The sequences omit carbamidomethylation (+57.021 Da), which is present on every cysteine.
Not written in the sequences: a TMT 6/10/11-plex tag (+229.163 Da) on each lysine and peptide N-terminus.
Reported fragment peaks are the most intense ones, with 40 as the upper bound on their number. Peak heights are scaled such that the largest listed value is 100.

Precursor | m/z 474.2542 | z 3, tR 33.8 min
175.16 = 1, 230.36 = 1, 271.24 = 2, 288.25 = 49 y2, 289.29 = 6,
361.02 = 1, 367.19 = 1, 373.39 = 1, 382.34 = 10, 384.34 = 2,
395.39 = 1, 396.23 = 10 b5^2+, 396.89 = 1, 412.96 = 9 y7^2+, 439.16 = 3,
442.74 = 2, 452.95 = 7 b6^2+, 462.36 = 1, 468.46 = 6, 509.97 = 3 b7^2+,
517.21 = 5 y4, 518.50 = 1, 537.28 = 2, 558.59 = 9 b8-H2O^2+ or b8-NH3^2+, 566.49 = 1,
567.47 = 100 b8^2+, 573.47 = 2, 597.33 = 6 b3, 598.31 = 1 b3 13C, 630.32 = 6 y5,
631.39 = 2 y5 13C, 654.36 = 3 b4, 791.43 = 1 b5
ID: HTEGHLNDLR
Assignment confidence: 99%
Modified residues: only the fixed ones; Molecular formula: C57[13C]4H98N19[15N]O19; Explained intensity: 82%; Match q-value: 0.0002; Observed mass: 1419.741 Da; Stretches of unproven order: H1-E3, L9-R10

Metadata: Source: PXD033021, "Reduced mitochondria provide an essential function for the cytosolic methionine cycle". The sample was taken from Paratrimastix pyriformis. Sample conditions: material: cells; tmt channels: differential centrifugation subcellular fractions (LOPIT). Peptides were generated by digestion with trypsin. Peptides were fragmented with CID and the spectra were recorded on Orbitrap Fusion. Fragments were measured at unit resolution, so match them within 0.5 m/z.